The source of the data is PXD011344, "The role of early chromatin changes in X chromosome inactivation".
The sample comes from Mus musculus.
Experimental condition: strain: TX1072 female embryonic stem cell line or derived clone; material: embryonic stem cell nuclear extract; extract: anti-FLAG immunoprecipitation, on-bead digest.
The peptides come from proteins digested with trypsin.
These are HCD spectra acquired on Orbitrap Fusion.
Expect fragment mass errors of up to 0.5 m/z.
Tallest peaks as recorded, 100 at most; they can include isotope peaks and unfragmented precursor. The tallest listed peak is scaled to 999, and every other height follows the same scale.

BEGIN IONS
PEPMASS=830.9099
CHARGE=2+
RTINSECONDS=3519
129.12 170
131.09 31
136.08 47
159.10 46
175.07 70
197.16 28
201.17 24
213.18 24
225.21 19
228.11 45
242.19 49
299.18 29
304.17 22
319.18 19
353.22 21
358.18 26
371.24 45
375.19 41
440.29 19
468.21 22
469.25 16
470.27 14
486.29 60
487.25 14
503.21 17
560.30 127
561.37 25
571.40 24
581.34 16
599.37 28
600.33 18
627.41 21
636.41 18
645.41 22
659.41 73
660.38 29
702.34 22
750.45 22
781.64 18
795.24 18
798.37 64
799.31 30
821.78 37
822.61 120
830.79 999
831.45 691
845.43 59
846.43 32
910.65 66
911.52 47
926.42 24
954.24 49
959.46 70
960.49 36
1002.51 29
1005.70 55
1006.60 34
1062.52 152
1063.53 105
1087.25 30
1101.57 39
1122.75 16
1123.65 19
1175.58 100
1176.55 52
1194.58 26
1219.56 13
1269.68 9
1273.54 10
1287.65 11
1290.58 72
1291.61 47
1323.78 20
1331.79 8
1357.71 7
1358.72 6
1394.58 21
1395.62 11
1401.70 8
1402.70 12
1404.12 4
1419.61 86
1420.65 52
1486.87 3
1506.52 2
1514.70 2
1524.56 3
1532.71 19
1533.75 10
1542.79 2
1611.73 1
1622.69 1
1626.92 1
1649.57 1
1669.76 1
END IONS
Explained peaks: 159.10 imm W, 175.07 y1, 225.21 b2-NH3, 242.19 b2, 304.17 y2, 353.22 b3-H2O, 358.18 y3-NH3, 371.24 b3, 375.19 y3, 468.21 b4-H2O, 486.29 b4, 487.25 b4 isotope, 503.21 y4, 560.30 y5, 561.37 y5 isotope, 571.40 a5, 581.34 b5-H2O, 599.37 b5, 659.41 y6, 660.38 y6 isotope, 702.34 b6, 798.37 b7-H2O, 821.78 p-H2O++, 845.43 y7, 846.43 y7 isotope, 959.46 y8, 960.49 y8 isotope, 1002.51 b8, 1062.52 y9, 1063.53 y9 isotope, 1101.57 b9, 1175.58 y10, 1176.55 y10 isotope, 1269.68 b11-NH3, 1273.54 y11-NH3, 1290.58 y11, 1291.61 y11 isotope, 1357.71 b12, 1358.72 b12 isotope, 1401.70 y12-H2O, 1402.70 y12-NH3, 1419.61 y12, 1420.65 y12 isotope, 1514.70 y13-H2O, 1532.71 y13, 1533.75 y13 isotope
Best match: KLEDLCNWVGQAER - firm
Cleavages seen: 13 of 13
Neutral mass: 1659.805 Da
Residues the ladder does not order: none